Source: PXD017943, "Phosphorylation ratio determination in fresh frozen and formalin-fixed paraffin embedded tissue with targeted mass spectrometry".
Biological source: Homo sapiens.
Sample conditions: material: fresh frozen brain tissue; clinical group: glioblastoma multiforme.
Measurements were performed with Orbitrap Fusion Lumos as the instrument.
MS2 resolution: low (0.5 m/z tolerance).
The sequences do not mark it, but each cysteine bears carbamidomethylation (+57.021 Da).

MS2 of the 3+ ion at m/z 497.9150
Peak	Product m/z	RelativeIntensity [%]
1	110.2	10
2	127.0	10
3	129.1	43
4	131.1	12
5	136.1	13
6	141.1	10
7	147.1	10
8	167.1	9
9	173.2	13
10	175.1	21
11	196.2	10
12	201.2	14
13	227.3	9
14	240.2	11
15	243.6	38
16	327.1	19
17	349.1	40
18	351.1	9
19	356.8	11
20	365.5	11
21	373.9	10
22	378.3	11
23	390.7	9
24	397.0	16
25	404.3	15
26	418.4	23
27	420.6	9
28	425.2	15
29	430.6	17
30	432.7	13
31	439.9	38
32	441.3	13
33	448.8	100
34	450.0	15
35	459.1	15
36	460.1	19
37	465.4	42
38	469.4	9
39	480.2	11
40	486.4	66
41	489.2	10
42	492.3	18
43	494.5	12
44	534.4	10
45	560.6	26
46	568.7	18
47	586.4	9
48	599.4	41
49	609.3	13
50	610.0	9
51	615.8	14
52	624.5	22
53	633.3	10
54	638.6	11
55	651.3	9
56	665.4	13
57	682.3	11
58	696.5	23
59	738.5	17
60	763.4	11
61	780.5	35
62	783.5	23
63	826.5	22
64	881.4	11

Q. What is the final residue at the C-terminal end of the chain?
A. Arginine (R).

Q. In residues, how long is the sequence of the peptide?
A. It contains 12 residues.

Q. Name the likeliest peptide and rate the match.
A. KES[Phospho]LQNLLHSSR, very high

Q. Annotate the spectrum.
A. 110.2 is immonium H | 175.1 is y(1) | 240.2 is b(2)-H2O | 243.6 is y(4)^2 | 349.1 is y(3) | 356.8 is y(6)^2 or y(9)^3 | 390.7 is b(6)^2 | 425.2 is b(3) | 439.9 is b(11)^3 | 465.4 is prec-H3PO4^3 | 486.4 is y(4) | 492.3 is prec-H2O^3 | 534.4 is y(9)^2 | 599.4 is y(5) | 615.8 is b(10)^2 | 682.3 is y(11)^2 or b(6)-H3PO4 | 780.5 is b(6) | 826.5 is y(7)

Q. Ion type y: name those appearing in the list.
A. y1, y3, y4, y5, y7 and y9.

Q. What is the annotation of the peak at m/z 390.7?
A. At m/z 390.7 the ion is b(6)^2, which denotes the first 6 residues (KESLQN), charge 2+.

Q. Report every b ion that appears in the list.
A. b3, b6, b10 and b11.